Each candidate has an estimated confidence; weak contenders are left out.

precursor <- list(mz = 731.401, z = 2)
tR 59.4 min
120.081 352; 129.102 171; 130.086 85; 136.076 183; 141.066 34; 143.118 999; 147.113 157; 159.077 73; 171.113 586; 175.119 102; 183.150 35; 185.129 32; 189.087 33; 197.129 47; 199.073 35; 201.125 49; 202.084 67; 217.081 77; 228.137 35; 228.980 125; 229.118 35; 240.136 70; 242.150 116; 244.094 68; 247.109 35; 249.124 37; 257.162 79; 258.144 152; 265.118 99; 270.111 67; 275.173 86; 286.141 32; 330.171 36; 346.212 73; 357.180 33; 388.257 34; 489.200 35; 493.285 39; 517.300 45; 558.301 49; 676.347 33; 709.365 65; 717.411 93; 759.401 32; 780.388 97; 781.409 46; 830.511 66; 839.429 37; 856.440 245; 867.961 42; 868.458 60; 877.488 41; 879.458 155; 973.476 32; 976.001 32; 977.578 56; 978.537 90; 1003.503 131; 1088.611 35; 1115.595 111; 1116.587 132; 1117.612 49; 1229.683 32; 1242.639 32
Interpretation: LGADQFITVEIQK [0.99]
Mods: none
Chemical formula: C66H108N16O21
Calculated mass: 1460.7875 Da
Cleavages seen: 10 of 12
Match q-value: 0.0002
Measured neutral mass: 1460.787 Da
Order not shown by the fragments: L1-G2, T8-V9
Annotated peaks: {"120.081": "imm(F)", "129.102": "y1-18", "130.086": "y1-17", "143.118": "a2", "147.113": "y1", "171.113": "b2", "201.125": "int. TV", "229.118": "int. VE", "242.150": "b3", "244.094": "int. DQ", "257.162": "y2-18", "258.144": "y2-17", "275.173": "y2", "357.180": "b4", "388.257": "y3", "517.300": "y4", "717.411": "y6", "830.511": "y7", "977.578": "y8", "1088.611": "y9-17"}

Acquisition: Conditions of this sample: organism: Metallosphaera javensis; material: whole cells; treatment: none (host monoculture). The proteins were cleaved with trypsin. Instrument and fragmentation method: Orbitrap Exploris 480, HCD.